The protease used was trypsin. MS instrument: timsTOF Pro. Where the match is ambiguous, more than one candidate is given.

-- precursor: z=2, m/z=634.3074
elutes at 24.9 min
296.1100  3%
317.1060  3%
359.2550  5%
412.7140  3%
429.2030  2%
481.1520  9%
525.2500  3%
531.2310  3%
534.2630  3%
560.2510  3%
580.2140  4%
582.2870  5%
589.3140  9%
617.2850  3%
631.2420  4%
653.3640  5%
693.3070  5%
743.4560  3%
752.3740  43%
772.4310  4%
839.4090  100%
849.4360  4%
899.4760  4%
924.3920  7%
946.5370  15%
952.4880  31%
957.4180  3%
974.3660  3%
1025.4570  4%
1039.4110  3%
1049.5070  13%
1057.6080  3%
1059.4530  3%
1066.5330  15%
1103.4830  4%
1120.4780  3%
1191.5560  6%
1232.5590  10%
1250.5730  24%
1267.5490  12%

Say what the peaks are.
y5 589.31; y6 752.37; y7 839.41; y8 952.49; y9 1066.53; b4 429.20; y9-NH3 1049.51; y9-NH3++ 525.25; b10-H2O 1103.48; int(SYDD) 481.15

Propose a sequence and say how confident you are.
SNNLSYDDVLK
Conf.: firm, 99%